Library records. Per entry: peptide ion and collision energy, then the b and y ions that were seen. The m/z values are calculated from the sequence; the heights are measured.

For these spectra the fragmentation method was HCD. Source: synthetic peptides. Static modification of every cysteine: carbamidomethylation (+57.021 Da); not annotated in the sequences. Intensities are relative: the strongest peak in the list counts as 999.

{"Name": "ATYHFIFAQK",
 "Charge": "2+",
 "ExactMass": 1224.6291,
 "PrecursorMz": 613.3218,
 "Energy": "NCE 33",
 "ions": {"147.113": [565, "y1"], "173.092": [132, "b2"], "275.171": [224, "y2"], "346.208": [304, "y3"], "367.187": [17, "b6^2"], "440.721": [39, "b7^2"], "445.748": [801, "y7^2"], "473.214": [491, "b4"], "493.277": [473, "y4"], "527.279": [302, "y8^2"], "577.803": [160, "y9^2"], "606.361": [435, "y5"], "620.283": [786, "b5"], "733.367": [579, "b6"], "753.429": [999, "y6"], "880.435": [442, "b7"], "890.488": [544, "y7"], "951.472": [312, "b8"], "1053.552": [189, "y8"], "1079.531": [61, "b9"]}}

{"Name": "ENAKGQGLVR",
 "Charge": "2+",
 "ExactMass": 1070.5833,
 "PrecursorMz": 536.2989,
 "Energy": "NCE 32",
 "ions": {"175.119": [578, "y1"], "244.093": [187, "b2"], "379.238": [159, "y7^2"], "414.756": [173, "y8^2"], "444.293": [179, "y4"], "471.778": [205, "y9^2"], "572.352": [104, "y5"], "629.373": [999, "y6"], "757.468": [254, "y7"], "828.505": [174, "y8"]}}

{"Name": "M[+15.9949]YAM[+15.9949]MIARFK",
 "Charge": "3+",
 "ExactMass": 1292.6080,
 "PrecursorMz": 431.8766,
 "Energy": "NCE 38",
 "ions": {"147.113": [552, "y1"], "261.163": [48, "y4^2"], "294.181": [134, "y2"], "311.106": [113, "b2"], "317.705": [36, "y5^2"], "382.143": [172, "b3"], "383.226": [31, "y6^2"], "450.282": [97, "y3"], "521.319": [999, "y4"], "529.179": [76, "b4"], "634.404": [418, "y5"], "765.444": [277, "y6"]}}

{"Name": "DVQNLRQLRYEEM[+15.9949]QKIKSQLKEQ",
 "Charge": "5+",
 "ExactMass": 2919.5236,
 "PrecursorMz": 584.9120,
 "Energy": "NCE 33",
 "ions": {"147.076": [999, "y1"], "215.103": [337, "b2"], "276.119": [104, "y2"], "325.194": [23, "y8^3"], "343.161": [37, "b3"], "366.698": [16, "y6^2"], "404.214": [234, "y3"], "430.745": [114, "y7^2"], "457.204": [19, "b4"], "459.590": [31, "y11^3"], "487.287": [145, "y8^2"], "517.298": [207, "y4"], "551.335": [142, "y9^2"], "562.320": [170, "b9^2"], "615.364": [25, "y10^2"], "643.852": [25, "b10^2"], "645.357": [282, "y5"], "687.690": [44, "b16^3"], "688.882": [108, "y11^2"], "708.373": [95, "b11^2"], "730.388": [48, "b17^3"], "732.388": [245, "y17^3"], "732.389": [245, "y6"], "753.403": [47, "y12^2"], "759.399": [90, "b18^3"], "772.894": [169, "b12^2"], "784.422": [42, "y18^3"], "839.780": [40, "b20^3"], "846.412": [50, "b13^2"], "854.448": [65, "b7"], "860.484": [151, "y7"], "910.441": [42, "b14^2"], "973.568": [41, "y8"]}}

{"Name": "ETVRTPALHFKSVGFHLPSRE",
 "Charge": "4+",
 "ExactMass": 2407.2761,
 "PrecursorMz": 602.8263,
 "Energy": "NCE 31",
 "ions": {"148.060": [50, "y1"], "231.098": [3, "b2"], "244.627": [19, "y4^2"], "301.169": [10, "y5^2"], "304.162": [3, "y2"], "330.166": [2, "b3"], "369.698": [53, "y6^2"], "378.206": [3, "b7^2"], "391.194": [10, "y3"], "434.748": [3, "b8^2"], "443.233": [5, "y7^2"], "468.586": [6, "y12^3"], "471.743": [7, "y8^2"], "486.267": [6, "b4"], "488.246": [493, "y4"], "503.277": [77, "b9^2"], "514.272": [48, "y13^3"], "521.277": [6, "y9^2"], "551.967": [6, "y14^3"], "557.639": [2, "b15^3"], "564.793": [27, "y10^2"], "576.812": [24, "b10^2"], "587.315": [8, "b5"], "601.330": [125, "y5"], "603.325": [999, "b16^3"], "607.997": [5, "y16^3"], "628.841": [47, "y11^2"], "640.859": [7, "b11^2"], "641.020": [117, "b17^3"], "641.679": [82, "y17^3"], "673.371": [3, "b18^3"], "684.367": [3, "b6"], "684.375": [3, "b12^2"], "702.375": [56, "y12^2"], "702.381": [56, "b19^3"], "726.736": [3, "y19^3"], "733.909": [3, "b13^2"], "738.389": [15, "y6"], "755.405": [26, "b7"], "762.420": [9, "b14^2"], "770.905": [16, "y13^2"], "827.447": [11, "y14^2"], "835.954": [43, "b15^2"], "868.489": [71, "b8"], "904.484": [24, "b16^2"], "942.479": [6, "y8"], "961.026": [2, "b17^2"], "962.015": [2, "y17^2"], "1005.548": [8, "b9"], "1128.580": [4, "y10"], "1152.616": [4, "b10"]}}

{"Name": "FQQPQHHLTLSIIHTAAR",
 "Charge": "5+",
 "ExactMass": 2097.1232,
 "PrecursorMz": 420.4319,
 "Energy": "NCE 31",
 "ions": {"175.119": [221, "y1"], "246.156": [36, "y2"], "276.134": [385, "b2"], "278.154": [503, "y5^2"], "317.193": [308, "y3"], "334.696": [276, "y6^2"], "391.238": [42, "y7^2"], "404.193": [186, "b3"], "418.241": [881, "y4"], "434.754": [383, "y8^2"], "452.215": [181, "b7^2"], "491.296": [69, "y9^2"], "508.757": [59, "b8^2"], "515.284": [177, "b13^3"], "555.300": [999, "y5"], "565.653": [61, "y15^3"], "629.304": [145, "b5"], "668.384": [405, "y6"], "868.500": [131, "y8"], "903.422": [46, "b7"]}}

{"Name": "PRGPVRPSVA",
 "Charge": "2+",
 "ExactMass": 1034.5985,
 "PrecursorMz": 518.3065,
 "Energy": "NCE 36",
 "ions": {"189.123": [60, "y2"], "254.161": [271, "b2"], "276.155": [14, "y3"], "311.183": [30, "b3"], "332.206": [254, "b6^2"], "373.208": [106, "y4"], "424.248": [91, "b8^2"], "469.780": [135, "y9^2"], "473.783": [89, "b9^2"], "507.304": [109, "b5"], "529.309": [35, "y5"], "628.378": [18, "y6"], "663.405": [24, "b6"], "725.430": [162, "y7"], "782.452": [999, "y8"]}}